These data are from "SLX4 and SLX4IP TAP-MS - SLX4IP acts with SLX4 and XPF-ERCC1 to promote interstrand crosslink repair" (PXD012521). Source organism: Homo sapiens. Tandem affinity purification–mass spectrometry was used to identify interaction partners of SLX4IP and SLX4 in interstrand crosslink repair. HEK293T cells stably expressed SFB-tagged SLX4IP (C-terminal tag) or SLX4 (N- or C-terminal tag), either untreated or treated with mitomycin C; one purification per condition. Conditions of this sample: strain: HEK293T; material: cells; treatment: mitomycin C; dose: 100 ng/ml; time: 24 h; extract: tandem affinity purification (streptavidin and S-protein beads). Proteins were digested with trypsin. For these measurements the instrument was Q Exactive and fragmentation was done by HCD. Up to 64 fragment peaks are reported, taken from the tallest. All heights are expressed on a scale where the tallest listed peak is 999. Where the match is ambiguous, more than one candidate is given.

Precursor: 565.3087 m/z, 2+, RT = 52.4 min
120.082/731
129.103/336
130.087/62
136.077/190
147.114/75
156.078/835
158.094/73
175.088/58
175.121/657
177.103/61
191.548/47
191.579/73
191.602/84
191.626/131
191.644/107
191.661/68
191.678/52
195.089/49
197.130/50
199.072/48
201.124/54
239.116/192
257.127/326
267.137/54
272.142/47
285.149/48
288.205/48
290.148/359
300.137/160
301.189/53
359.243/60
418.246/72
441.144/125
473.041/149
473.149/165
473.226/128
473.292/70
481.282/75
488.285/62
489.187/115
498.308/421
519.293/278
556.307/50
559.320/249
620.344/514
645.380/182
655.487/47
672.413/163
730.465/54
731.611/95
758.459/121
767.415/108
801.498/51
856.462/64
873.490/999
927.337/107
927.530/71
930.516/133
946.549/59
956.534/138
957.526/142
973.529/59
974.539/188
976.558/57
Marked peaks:
156.08  y1+ +H
257.13  y2+ +T
498.31  b4+
645.38  b5+ +F
758.46  b6+ +L
873.49  b7+ +D
974.54  b8+ +T
239.12  y2-H2O+
481.28  b4-NH3+
856.46  b7-NH3+
956.53  b8-H2O+
730.47  a6+
946.55  a8+
556.31  p-H2O++
120.08  Imm-F
Proposed sequence: RLLDFLDTH (confidence 99%)
Modifications: none | Mass error: +8.9 ppm | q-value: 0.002 | From protein: Structure-specific endonuclease subunit SLX4 (SLX4, Q8IY92) | Position in protein: 1796-1804 | Taxon: Homo sapiens | Neutral mass: 1128.603 Da | Peptide ends: one end was not made by the enzyme | Stretches of unproven order: R1-D4